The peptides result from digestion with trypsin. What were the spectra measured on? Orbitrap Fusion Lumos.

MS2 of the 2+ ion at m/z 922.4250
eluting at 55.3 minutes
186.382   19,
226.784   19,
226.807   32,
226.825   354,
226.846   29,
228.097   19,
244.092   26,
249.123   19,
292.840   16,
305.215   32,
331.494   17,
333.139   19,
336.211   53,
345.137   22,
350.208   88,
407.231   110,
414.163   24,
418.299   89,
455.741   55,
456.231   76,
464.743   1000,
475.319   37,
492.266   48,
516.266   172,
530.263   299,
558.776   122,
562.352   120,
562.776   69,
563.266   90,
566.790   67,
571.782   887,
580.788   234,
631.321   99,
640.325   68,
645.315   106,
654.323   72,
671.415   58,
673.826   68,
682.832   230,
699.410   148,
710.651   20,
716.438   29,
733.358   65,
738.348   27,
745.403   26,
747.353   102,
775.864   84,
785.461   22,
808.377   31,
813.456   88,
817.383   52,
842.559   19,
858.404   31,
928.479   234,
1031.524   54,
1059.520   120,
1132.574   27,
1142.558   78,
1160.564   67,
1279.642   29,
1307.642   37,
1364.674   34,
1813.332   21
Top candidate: [TMTpro]-LGSHNDMTFGEGTSS
Match confidence: 0.99
Chemical formula: C70[13C]7H119N19[15N]2O29S | Error: -1.3 ppm | Explained intensity: 54% | Bonds covered: 12 of 14 | Specificity: one end was not made by the enzyme | Order taken from the database: T13-S15
Ions assigned: 244.092 [internal GEG], 249.123 [internal TF], 305.215 [cleaved tag], 333.139 [y4-H2O], 345.137 [internal GEGT], 418.299 [b1], 475.319 [b2], 530.263 [b7(2+)], 562.352 [b3], 571.782 [b8-H2O(2+)], 580.788 [b8(2+)], 645.315 [b9-H2O(2+)], 654.323 [b9(2+)], 671.415 [a4], 673.826 [b10-H2O(2+)], 682.832 [b10(2+)], 699.410 [b4], 738.348 [b11-H2O(2+)], 747.353 [b11(2+)], 775.864 [b12(2+)], 785.461 [a5], 813.456 [b5], 817.383 [b13-H2O(2+)], 928.479 [b6], 1031.524 [a7], 1059.520 [b7], 1132.574 [a8], 1142.558 [b8-H2O], 1160.564 [b8], 1279.642 [a9], 1307.642 [b9]